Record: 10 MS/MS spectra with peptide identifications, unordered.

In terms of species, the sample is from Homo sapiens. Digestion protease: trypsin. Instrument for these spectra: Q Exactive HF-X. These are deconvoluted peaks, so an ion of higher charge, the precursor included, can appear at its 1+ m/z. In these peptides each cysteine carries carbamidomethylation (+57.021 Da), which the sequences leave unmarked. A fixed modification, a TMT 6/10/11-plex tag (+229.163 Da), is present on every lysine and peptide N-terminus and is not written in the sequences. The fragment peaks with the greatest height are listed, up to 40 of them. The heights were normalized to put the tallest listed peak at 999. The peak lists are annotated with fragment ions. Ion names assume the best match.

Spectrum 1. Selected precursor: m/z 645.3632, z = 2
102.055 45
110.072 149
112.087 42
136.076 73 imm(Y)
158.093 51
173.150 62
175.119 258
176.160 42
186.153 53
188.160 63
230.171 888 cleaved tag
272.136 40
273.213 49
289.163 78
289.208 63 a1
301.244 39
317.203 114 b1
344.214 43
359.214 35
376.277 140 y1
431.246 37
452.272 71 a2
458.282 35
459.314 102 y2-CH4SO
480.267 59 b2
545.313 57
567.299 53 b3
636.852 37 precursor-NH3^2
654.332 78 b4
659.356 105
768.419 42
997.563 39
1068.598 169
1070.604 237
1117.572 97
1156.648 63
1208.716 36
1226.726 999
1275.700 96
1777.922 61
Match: SYSSLM[Oxidation]K
Certainty: 90%
Source protein: Coiled-coil domain-containing protein 25 (CCDC25, Q86WR0); Taxon: Homo sapiens; Precursor neutral mass: 1288.712 Da

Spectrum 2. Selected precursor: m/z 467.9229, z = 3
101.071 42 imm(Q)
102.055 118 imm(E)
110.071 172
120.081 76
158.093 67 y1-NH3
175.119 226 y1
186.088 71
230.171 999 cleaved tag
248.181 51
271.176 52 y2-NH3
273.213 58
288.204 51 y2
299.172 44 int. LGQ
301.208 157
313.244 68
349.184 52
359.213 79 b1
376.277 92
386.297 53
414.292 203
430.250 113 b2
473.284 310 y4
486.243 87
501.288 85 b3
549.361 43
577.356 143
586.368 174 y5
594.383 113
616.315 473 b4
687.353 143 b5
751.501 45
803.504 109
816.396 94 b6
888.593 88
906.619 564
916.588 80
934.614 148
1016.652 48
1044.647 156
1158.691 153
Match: EAADAELGQLR
Certainty: 99%
Source protein: Golgin subfamily A member 3 (GOLGA3, Q08378); Taxon: Homo sapiens; Precursor neutral mass: 1400.747 Da

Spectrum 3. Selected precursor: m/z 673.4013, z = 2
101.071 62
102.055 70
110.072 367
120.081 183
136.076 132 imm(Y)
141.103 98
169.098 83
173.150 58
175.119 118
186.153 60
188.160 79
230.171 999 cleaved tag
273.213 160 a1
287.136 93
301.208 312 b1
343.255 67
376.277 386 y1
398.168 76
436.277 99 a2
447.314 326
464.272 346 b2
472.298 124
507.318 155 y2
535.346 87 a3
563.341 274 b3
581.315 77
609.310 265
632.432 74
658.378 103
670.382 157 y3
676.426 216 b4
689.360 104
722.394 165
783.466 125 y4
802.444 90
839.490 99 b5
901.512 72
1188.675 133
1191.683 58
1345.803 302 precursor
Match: AYVLYMK
Certainty: 99%
Source protein: Ubiquitin carboxyl-terminal hydrolase 8 (USP8, P40818); Taxon: Homo sapiens; Precursor neutral mass: 1344.788 Da

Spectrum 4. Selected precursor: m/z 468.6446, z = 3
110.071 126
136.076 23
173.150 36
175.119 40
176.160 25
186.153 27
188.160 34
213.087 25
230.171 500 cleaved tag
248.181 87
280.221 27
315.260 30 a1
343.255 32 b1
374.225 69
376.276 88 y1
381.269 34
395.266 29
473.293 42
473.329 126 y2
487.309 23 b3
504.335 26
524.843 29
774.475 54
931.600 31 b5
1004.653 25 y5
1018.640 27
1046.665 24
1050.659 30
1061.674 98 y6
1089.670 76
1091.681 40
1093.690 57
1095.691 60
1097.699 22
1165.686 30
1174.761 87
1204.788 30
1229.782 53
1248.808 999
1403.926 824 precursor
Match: LGSSKPK
Certainty: 90%
Source protein: PEST proteolytic signal-containing nuclear protein (PCNP, Q8WW12); Taxon: Homo sapiens; Precursor neutral mass: 1402.912 Da

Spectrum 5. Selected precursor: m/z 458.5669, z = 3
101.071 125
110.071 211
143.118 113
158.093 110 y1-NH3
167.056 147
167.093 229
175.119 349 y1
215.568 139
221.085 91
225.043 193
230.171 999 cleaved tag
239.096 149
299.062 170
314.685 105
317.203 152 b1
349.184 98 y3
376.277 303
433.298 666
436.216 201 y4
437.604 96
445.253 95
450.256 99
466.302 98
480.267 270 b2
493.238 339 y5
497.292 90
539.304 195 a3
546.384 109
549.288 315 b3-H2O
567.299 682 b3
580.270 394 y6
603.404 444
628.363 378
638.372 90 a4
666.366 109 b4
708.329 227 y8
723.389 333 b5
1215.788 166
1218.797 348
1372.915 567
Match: SYSVGASGSSSR
Certainty: 99%
Source protein: Cleavage and polyadenylation specificity factor subunit 7 (CPSF7, Q8N684); Taxon: Homo sapiens; Precursor neutral mass: 1372.679 Da

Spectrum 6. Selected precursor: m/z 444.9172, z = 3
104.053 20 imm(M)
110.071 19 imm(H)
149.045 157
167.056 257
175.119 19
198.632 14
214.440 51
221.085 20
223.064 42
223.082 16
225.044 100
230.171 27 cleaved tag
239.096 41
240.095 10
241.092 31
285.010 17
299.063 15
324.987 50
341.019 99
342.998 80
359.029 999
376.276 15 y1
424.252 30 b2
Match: GHMTTEAK
Certainty: 90%
Source protein: Cell division cycle 5-like protein (CDC5L, Q99459); Taxon: Homo sapiens; Precursor neutral mass: 1331.730 Da

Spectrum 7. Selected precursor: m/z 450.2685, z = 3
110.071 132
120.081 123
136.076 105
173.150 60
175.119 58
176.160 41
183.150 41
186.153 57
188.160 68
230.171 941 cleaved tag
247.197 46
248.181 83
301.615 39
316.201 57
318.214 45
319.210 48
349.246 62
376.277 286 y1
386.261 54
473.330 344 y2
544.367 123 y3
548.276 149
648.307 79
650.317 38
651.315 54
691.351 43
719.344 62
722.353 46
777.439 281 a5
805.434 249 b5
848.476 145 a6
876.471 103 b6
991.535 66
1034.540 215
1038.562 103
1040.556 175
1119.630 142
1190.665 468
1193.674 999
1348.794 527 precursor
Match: SLVM[Oxidation]EAPK
Certainty: 90%
Source protein: Delta-sarcoglycan (SGCD, Q92629); Taxon: Homo sapiens; Precursor neutral mass: 1347.784 Da

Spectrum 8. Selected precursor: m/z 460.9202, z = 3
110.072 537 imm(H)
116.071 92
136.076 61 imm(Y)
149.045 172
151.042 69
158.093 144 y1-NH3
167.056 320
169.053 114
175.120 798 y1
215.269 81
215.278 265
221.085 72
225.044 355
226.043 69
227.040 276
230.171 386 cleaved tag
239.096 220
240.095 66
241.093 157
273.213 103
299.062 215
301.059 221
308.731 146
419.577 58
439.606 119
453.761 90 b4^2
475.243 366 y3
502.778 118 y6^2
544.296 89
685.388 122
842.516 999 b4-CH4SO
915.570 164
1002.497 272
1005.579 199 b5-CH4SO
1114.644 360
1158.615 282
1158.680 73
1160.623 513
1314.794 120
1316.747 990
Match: M[Oxidation]KGDYHR
Certainty: 95%
Source protein: 14-3-3 protein epsilon (YWHAE, P62258); Taxon: Homo sapiens; Precursor neutral mass: 1379.739 Da

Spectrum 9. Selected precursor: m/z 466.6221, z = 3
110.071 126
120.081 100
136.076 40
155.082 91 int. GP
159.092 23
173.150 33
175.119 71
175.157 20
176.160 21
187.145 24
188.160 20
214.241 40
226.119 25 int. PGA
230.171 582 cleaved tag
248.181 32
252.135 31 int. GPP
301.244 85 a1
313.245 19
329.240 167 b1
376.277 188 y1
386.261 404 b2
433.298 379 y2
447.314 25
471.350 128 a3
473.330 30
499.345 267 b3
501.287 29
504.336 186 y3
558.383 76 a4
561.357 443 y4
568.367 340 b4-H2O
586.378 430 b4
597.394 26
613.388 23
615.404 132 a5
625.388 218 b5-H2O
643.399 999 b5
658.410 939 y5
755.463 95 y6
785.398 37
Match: VGLSGPPGAGK
Certainty: 99%
Source protein: Methylmalonic aciduria type A protein, mitochondrial (MMAA, Q8IVH4); Taxon: Homo sapiens; Precursor neutral mass: 1396.844 Da

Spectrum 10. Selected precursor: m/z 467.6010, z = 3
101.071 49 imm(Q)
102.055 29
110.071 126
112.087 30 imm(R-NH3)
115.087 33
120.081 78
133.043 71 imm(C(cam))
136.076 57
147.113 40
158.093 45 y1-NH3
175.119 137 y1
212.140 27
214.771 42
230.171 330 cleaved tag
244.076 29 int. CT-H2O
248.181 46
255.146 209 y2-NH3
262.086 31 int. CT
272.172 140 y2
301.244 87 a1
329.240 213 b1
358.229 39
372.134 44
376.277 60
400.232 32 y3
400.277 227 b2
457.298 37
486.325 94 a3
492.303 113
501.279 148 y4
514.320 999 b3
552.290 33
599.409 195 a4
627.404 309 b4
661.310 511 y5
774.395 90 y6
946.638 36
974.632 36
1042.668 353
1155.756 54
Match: VANIICTQPR
Certainty: 99%
Source protein: Putative ATP-dependent RNA helicase DHX57 (DHX57, Q6P158); Taxon: Homo sapiens; Precursor neutral mass: 1399.781 Da